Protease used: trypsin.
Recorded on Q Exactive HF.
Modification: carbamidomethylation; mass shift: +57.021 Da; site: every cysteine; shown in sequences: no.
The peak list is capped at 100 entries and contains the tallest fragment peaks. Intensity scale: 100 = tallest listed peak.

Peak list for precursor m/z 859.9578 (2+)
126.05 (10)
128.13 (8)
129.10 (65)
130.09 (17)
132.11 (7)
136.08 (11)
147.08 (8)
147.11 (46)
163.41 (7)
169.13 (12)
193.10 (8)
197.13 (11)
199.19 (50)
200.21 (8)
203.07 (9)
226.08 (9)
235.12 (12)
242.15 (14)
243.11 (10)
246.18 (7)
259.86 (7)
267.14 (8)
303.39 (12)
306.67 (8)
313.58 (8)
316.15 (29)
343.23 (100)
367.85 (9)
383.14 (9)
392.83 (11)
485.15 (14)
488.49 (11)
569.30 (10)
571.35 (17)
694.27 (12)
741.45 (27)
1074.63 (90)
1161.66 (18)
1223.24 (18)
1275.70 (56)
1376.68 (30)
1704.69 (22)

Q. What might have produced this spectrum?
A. SDIQNSPHVAVVEPVK, 99%

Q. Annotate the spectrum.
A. y1-H2O 129.10, y1-NH3 130.09, y1 147.11, int. PV-CO 169.13, int. PV 197.13, b2 203.07, int. PH 235.12, int. IQ 242.15, int. QN 243.11, y2 246.18, b3 316.15, y3 343.23, y5 571.35, y7 741.45, y10 1074.63, y11 1161.66, y12 1275.70, b13 1376.68

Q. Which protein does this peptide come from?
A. Dymeclin (A0A3Q0KI24), residues 266 to 281.

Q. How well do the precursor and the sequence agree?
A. Calculated m/z: 859.9572; error: +0.7 ppm.

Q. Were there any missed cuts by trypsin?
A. Missed sites: 0.